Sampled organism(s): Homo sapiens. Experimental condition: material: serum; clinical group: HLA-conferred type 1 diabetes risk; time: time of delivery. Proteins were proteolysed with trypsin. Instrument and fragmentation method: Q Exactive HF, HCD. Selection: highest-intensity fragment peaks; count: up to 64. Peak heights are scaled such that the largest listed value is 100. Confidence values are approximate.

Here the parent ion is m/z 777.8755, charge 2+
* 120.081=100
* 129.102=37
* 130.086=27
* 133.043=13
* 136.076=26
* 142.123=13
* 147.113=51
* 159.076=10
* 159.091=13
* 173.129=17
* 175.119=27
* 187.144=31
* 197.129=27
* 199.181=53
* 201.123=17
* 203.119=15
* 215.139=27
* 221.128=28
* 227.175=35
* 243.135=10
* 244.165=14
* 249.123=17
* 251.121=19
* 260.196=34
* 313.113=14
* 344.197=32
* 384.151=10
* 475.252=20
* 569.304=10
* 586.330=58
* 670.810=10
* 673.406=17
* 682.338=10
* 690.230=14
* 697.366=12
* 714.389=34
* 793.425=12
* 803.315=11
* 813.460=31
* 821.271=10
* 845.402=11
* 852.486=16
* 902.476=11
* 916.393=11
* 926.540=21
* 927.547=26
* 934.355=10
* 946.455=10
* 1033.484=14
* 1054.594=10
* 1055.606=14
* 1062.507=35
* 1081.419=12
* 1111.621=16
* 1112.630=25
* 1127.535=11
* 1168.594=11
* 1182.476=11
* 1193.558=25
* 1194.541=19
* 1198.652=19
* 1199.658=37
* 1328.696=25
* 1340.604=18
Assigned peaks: 120.08 (immonium F), 129.10 (y1-H2O), 130.09 (y1-NH3), 133.04 (immonium C(cam)), 136.08 (immonium Y), 147.11 (y1), 187.14 (a2), 197.13 (b2-H2O), 215.14 (b2), 260.20 (y2), 344.20 (b3-H2O), 670.81 (y10^2), 673.41 (y5), 902.48 (y7), 1062.51 (y8), 1182.48 (b9), 1193.56 (y9), 1340.60 (y10)
Leading candidate: ITFMC(+57.02)NDHYILK (confidence 99%)
Formula: C70H107N17O19S2
Matched intensity: 39%
Bond coverage: 8 of 11
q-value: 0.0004
From protein: C4b-binding protein beta chain (C4BPB, P20851)
Taxon: Homo sapiens
Measured neutral mass: 1553.736 Da